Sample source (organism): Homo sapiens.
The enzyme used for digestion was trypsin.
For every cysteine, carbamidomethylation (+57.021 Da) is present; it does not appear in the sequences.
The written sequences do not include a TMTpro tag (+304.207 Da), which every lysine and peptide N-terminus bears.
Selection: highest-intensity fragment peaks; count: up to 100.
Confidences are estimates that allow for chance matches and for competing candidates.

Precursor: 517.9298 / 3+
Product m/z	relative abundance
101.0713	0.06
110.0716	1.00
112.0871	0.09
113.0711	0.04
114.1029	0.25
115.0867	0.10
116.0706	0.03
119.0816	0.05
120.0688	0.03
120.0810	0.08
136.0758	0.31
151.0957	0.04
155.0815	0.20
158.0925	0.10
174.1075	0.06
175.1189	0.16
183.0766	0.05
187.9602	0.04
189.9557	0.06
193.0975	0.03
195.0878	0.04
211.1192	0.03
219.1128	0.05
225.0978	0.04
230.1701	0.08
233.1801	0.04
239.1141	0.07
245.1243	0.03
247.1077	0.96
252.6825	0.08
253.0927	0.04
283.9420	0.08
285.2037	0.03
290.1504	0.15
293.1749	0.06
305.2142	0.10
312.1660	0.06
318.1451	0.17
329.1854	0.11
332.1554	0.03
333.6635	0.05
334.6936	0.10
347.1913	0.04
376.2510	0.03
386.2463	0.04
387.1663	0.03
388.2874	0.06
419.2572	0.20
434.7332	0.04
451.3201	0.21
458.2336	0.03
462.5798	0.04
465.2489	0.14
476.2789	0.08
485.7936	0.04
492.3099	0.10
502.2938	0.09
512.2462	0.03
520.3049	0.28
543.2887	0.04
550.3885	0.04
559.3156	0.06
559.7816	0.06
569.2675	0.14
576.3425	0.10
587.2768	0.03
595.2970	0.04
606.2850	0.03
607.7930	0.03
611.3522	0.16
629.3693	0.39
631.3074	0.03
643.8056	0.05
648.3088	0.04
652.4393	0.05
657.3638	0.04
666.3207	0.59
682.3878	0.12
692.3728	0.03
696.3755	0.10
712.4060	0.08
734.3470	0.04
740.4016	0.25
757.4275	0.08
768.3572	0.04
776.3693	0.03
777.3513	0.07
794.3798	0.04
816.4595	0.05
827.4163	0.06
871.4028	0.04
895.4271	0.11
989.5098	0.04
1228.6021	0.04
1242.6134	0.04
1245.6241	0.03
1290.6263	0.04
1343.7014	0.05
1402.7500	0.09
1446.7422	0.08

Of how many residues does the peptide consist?
The peptide has 11 residues.

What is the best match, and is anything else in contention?
1) NTHTQPGYSSR, good, 90%

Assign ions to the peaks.
101.0713 (imm(Q)); 110.0716 (imm(H)); 112.0871 (imm(R-17)); 136.0758 (imm(Y)); 155.0815 (internal PG); 158.0925 (y1-17); 175.1189 (y1); 211.1192 (internal TH-28); 239.1141 (internal TH); 245.1243 (y2-17); 305.2142 (whole tag); 318.1451 (internal PGY); 329.1854 (b3^2); 332.1554 (y3-17); 333.6635 (y6^2); 419.2572 (b1); 434.7332 (b5-18^2); 492.3099 (a2); 502.2938 (b2-18); 512.2462 (y4); 520.3049 (b2); 569.2675 (y5); 629.3693 (a3); 648.3088 (y6-18); 657.3638 (b3); 666.3207 (y6); 740.4016 (b4-18); 776.3693 (y7-18); 777.3513 (y7-17); 794.3798 (y7); 895.4271 (y8)

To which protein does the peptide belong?
Isoform 5 of Protein disulfide isomerase CRELD2 (CRELD2, Q6UXH1-5), residues 228 to 238.